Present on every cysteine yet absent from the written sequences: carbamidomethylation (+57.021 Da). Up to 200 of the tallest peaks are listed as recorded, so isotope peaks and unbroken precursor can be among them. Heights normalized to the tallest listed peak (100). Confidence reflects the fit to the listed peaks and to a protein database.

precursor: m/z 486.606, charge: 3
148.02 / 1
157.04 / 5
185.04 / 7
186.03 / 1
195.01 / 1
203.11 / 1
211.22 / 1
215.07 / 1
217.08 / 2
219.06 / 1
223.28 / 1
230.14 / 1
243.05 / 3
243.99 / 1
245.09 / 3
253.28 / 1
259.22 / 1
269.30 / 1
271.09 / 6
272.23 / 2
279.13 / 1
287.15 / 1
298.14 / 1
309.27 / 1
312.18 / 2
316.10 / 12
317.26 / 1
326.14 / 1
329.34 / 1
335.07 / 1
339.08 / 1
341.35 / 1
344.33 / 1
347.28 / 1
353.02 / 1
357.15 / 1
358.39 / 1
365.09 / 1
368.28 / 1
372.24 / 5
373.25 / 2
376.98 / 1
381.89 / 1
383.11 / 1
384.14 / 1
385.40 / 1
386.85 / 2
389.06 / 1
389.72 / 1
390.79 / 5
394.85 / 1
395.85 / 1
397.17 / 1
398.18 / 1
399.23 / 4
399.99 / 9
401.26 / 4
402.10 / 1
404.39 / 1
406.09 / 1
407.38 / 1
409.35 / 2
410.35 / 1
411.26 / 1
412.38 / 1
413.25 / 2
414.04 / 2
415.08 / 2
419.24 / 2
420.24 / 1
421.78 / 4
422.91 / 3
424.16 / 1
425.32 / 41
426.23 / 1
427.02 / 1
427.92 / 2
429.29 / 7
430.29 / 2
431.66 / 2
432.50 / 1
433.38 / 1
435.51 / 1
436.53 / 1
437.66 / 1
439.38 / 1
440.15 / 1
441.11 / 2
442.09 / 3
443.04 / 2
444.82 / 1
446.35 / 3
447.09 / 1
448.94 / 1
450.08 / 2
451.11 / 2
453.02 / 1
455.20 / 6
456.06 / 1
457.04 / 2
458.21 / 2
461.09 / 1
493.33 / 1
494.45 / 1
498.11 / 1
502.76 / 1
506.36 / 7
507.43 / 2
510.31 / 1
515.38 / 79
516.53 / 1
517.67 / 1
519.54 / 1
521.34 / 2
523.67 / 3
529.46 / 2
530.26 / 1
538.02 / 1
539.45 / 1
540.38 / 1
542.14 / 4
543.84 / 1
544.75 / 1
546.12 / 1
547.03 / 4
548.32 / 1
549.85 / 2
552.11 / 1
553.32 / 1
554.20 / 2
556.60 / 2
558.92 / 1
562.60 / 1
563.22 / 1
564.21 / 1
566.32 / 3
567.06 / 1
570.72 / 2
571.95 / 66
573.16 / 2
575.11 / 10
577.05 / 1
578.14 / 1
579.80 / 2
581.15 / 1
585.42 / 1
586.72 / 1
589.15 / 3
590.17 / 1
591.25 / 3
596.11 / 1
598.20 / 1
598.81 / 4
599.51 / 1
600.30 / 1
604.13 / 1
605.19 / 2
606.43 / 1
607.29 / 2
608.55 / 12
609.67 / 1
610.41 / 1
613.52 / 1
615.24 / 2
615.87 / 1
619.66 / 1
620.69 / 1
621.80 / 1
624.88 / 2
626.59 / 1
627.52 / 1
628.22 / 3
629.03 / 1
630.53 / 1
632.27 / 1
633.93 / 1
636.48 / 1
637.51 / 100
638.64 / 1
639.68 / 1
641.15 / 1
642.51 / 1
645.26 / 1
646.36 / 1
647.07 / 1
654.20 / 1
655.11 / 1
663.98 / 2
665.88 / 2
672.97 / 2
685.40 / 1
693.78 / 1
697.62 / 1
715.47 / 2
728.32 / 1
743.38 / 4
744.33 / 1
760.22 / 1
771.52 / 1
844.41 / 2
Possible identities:
1) ALMLGKTPAEVKAE (0.99)
Modified residues: none; Formula: C64H112N16O20S; Theoretical neutral mass: 1456.7960 Da; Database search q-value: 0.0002; From protein: Glucose-6-phosphate isomerase (pgi1, P78917); Protein's organism: Schizosaccharomyces pombe; Measured neutral mass: 1456.796 Da
Peak annotations:
a2+ 157.04
b2+ 185.04
b3+ 316.10
y7++ 372.24
y12+++ 425.32
b4+ 429.29
b4+ isotope 430.29
y4+ 446.35
y10++ 515.38
y11++ 571.95
y5+ 575.11
y12++ 637.51
b7+ 715.47
y7+ 743.38
y7+ isotope 744.33
y8+ 844.41

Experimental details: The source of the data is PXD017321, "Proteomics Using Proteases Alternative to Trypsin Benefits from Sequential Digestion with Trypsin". The sample derives from Schizosaccharomyces pombe OY26. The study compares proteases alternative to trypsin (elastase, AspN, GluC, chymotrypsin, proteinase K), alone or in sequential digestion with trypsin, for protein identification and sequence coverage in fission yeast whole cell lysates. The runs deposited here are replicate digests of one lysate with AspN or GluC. The sample: strain: oy26; material: whole cell lysate; extract: in-gel digest with GluC. Cleavage enzyme: Glu-C. Peptides were fragmented with CID and the spectra were recorded on LTQ Orbitrap Elite. Fragment tolerance: 0.5 m/z.